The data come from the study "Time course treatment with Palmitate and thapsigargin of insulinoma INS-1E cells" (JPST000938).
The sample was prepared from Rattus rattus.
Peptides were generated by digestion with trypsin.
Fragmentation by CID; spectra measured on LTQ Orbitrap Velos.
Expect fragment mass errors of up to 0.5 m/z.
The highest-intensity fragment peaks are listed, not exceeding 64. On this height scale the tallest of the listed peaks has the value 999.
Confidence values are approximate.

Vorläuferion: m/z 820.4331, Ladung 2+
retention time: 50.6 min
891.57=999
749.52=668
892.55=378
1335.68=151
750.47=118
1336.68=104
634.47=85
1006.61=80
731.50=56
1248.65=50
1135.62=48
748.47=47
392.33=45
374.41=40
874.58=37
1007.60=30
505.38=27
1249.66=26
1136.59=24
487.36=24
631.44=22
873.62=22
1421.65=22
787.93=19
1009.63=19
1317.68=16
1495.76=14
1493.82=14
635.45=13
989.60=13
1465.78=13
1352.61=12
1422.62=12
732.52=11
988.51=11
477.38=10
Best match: (+304.21)-SLEDPYSQQIR
ID confidence: very high
Mods: an iTRAQ 8-plex tag on the N-terminus
Mass error: -0.2 ppm
Explained intensity: 94%
Cleavages seen: 6 of 10
Neutral mass: 1638.852 Da
Ions assigned: 631.44 (y5); 891.57 (y7); 1006.61 (y8); 1135.62 (y9); 1248.65 (y10); 392.33 (b1); 505.38 (b2); 634.47 (b3); 749.52 (b4); 1009.63 (b6); 1465.78 (b10); 873.62 (y7-H2O); 874.58 (y7-NH3); 989.60 (y8-NH3); 487.36 (b2-H2O); 731.50 (b4-H2O); 1335.68 (b9-NH3); 477.38 (a2); 635.45 (b3 isotope); 732.52 (b4-H2O isotope); 750.47 (b4 isotope); 892.55 (y7 isotope); 1007.60 (y8 isotope); 1136.59 (y9 isotope); 1249.66 (y10 isotope); 1336.68 (b9-NH3 isotope)